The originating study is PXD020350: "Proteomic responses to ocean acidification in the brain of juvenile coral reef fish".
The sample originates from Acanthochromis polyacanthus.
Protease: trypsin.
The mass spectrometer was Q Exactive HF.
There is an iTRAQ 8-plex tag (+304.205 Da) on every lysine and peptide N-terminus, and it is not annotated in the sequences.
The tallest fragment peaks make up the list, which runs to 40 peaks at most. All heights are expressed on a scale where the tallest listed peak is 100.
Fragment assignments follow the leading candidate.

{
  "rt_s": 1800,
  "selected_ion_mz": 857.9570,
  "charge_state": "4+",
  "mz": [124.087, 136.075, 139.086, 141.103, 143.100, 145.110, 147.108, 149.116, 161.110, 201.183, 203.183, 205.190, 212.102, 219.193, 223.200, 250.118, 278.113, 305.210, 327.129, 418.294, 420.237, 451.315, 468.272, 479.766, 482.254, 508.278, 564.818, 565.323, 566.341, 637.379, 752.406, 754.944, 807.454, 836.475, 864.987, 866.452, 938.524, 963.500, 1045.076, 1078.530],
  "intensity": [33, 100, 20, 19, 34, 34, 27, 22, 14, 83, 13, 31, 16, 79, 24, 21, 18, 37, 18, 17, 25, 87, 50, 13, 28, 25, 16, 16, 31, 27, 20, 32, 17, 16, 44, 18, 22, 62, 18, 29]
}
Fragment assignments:
- 451.315: y1 +K
- 566.341: y2 +D
- 637.379: y3 +A
- 752.406: y4 +D
- 866.452: y5 +N
- 963.500: y6 +P
- 482.254: y6++
- 1078.530: y7 +D
- 420.237: b1 +D
- 754.944: b9++
- 836.475: b10++ +Y
- 864.987: b11++ +G
- 938.524: b12++ +F
- 1045.076: b14++ +VN
- 212.102: int(PN)
- 250.118: int(NY-CO)
- 278.113: int(NY)
- 327.129: int(DPN)
- 136.075: Y immonium
- 305.210: cleaved tag
Hits: {"DKITGQSLGYGFVNYVDPNDADK": 0.99}
Modifications: only the fixed ones; Formula: C132[13C]21H238N37[15N]3O48; Monoisotopic mass: 3427.8028 Da; Precursor mass error: -1.1 ppm; Backbone bonds with an ion: 13 of 22; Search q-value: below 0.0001; Source protein: ELAV-like protein (A0A3Q1G8V6); Protein positions: 71-93; Species: Acanthochromis polyacanthus; Residues whose order the peaks leave open: K2-G9, V13-N14, Y15-V16